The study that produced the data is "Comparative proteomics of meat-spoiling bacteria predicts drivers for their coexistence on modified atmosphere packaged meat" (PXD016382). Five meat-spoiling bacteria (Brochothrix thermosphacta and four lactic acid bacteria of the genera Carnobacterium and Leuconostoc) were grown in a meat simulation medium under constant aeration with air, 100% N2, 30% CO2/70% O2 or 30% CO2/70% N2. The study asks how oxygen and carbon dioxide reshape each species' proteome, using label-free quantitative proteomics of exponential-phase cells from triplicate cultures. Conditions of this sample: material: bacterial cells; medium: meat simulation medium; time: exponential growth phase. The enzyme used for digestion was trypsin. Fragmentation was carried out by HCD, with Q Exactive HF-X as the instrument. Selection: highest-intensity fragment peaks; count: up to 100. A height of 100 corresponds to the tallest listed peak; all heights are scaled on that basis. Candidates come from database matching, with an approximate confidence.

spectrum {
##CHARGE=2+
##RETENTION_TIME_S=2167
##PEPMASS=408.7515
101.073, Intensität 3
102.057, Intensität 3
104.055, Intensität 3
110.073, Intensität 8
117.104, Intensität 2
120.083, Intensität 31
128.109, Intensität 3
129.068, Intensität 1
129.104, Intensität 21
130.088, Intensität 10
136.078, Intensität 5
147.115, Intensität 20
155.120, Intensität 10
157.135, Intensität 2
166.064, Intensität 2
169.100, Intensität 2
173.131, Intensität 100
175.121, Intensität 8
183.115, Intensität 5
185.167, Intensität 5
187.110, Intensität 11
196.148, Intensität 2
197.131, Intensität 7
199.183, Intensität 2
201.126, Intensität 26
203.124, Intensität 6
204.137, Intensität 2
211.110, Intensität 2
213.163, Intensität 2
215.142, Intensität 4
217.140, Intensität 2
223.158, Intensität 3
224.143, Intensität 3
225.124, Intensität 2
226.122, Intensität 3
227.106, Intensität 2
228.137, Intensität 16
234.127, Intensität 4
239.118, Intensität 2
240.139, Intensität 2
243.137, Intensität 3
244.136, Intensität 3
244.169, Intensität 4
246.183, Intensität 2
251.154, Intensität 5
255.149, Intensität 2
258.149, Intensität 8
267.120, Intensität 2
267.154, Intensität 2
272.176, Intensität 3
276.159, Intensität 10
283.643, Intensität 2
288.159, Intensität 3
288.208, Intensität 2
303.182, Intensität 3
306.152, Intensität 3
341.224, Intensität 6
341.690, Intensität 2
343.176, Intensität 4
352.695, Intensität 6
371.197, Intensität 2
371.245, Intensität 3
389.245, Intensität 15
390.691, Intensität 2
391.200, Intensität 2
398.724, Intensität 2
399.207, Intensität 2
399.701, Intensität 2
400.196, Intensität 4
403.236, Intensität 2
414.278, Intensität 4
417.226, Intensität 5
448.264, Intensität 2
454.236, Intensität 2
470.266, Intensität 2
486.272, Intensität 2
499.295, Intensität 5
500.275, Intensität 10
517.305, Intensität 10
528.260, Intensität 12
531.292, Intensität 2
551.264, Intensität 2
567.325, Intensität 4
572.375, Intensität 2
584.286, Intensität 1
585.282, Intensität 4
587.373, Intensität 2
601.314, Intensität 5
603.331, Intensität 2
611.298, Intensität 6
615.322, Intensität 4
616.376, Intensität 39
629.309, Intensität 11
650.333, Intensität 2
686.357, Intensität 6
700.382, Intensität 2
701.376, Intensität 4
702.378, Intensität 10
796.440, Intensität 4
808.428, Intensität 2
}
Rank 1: SLVQIEK (confident)
Chemical formula: C36H65N9O12; Share of listed intensity explained: 53%; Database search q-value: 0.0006; Source protein: AIPR family protein (MX635_10180, A0AAW8RAR8); Organism: Carnobacterium divergens
Matched peaks:
101.073 → Imm-Q
102.057 → Imm-E
129.104 → y(1)-H2O
130.088 → y(1)-NH3
147.115 → y(1)
173.131 → a(2)
183.115 → b(2)-H2O
185.167 → LV-CO internal
201.126 → b(2)
213.163 → LV internal
215.142 → IE-CO internal
225.124 → IE-H2O internal
228.137 → VQ internal
243.137 → IE internal
258.149 → y(2)-H2O
276.159 → y(2)
341.224 → LVQ internal
371.197 → QIE internal
389.245 → y(3)
470.266 → VQIE internal
499.295 → y(4)-H2O
500.275 → y(4)-NH3
517.305 → y(4)
616.376 → y(5)